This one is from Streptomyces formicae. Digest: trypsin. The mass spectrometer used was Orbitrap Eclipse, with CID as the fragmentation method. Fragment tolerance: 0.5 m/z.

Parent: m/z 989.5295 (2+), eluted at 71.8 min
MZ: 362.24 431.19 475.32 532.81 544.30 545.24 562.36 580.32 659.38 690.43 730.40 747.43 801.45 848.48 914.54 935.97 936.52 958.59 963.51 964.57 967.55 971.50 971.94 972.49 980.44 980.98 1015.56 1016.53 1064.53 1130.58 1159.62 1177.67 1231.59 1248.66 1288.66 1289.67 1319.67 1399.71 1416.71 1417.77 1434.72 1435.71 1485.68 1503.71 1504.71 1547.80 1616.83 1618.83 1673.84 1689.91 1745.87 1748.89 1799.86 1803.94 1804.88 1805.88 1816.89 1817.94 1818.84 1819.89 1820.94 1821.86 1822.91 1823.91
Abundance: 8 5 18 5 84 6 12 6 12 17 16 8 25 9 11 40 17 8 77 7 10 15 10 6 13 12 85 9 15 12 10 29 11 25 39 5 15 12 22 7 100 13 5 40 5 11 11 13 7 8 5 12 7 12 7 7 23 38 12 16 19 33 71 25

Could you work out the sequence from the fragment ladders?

Neutral precursor mass: 1977.044 Da, from m/z 989.5295 at charge 2+.

y series (read from the C-terminus; start 19.018, water plus a proton):
y? 431.19: +412.17 = a gap of unknown composition
y? 544.30: +113.11 = L/I
y? 659.38: +115.08 = D
y? 801.45: +142.07 = a mass that would fit A + A
y? 914.54: +113.09 = L/I
y? 1015.56: +101.02 = T
y? 1130.58: +115.02 = D
y? 1231.59: +101.01 = T
y? 1288.66: +57.07 = G
y? 1416.71: +128.05 = Q
y? 1503.71: +87.00 = S
y? 1616.83: +113.12 = L/I
From the last y ion to the whole peptide (MH+): 361.22 = G with the terminal +304.21

Stepping through the b ions from the N-terminus, beginning from a proton (1.007):
b1 362.24: +361.23 = G with the terminal +304.21
b2 475.32: +113.08 = L/I
b3 562.36: +87.04 = S
b4 690.43: +128.07 = Q
b5 747.43: +57.00 = G
b6 848.48: +101.05 = T
b7 963.51: +115.03 = D
b8 1064.53: +101.02 = T
b9 1177.67: +113.14 = L/I
b10 1248.66: +70.99 = A
b11 1319.67: +71.01 = A
b12 1434.72: +115.05 = D
b13 1547.80: +113.08 = L/I
b14 1618.83: +71.03 = A
b15 1689.91: +71.08 = A
b16 1803.94: +114.03 = N
MH+ less water exceeds the last b ion by 156.10, corresponding to R

Spectrum assigned to (tmtpro)-GLSQGTDTIAADLAANR (calc. 1977.045 Da). Caveat: nothing in these steps tells L from I.

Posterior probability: 99%
Peak identities: 362.24 is b1, 431.19 is y4, 475.32 is b2, 544.30 is y5, 545.24 is y5 iso1, 562.36 is b3, 659.38 is y6, 690.43 is b4, 730.40 is y7 or b5-NH3, 747.43 is b5, 801.45 is y8, 848.48 is b6, 914.54 is y9, 963.51 is b7, 964.57 is b7 iso1, 980.44 is parent-H2O++, 1015.56 is y10, 1016.53 is y10 iso1, 1064.53 is b8, 1130.58 is y11, 1159.62 is b9-H2O, 1177.67 is b9, 1231.59 is y12, 1248.66 is b10, 1288.66 is y13, 1289.67 is y13 iso1, 1319.67 is b11, 1399.71 is y14-NH3, 1416.71 is y14, 1434.72 is b12, 1435.71 is b12 iso1, 1485.68 is y15-H2O, 1503.71 is y15, 1504.71 is y15 iso1, 1547.80 is b13, 1616.83 is y16, 1618.83 is b14, 1689.91 is b15, 1803.94 is b16, 1804.88 is b16 iso1